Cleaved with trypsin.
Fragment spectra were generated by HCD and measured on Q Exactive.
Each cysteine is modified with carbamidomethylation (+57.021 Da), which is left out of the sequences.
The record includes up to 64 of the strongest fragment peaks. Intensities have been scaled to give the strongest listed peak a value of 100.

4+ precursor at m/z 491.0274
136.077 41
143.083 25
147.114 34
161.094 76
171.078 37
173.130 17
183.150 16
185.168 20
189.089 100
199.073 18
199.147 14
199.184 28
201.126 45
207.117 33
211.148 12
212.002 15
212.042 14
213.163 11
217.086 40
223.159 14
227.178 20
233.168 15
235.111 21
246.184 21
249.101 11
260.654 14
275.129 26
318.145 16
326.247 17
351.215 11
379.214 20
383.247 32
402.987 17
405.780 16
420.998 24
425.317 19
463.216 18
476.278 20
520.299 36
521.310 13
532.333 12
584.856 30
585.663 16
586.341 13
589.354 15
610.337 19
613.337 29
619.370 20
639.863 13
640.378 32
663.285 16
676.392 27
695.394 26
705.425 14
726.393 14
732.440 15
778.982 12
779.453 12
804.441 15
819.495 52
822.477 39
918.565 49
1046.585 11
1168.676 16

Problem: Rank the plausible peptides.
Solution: TSESFIQHIVSLVHHVK (prob. 0.99)

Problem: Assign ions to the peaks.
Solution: y1 at 147.114 | a2 at 161.094 | b2-H2O at 171.078 | internal SL-CO at 173.130 | internal IV-CO at 185.168 | b2 at 189.089 | internal SE-H2O at 199.073 | internal SL at 201.126 | internal IV at 213.163 | internal SE at 217.086 | internal SF at 235.111 | y2 at 246.184 | y4^2+ at 260.654 | internal HH at 275.129 | internal IQH at 379.214 | y3 at 383.247 | y4 at 520.299 | y10^2+ at 584.856 | y5 at 619.370 | y11-H2O^2+ at 639.863 | y11-NH3^2+ at 640.378 | y12^2+ at 705.425 | y6 at 732.440 | y7 at 819.495 | y14^2+ at 822.477 | y8 at 918.565 | y10 at 1168.676

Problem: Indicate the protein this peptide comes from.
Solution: Bcl-2-associated transcription factor 1 (BCLAF1, Q9NYF8), residues 601 to 617.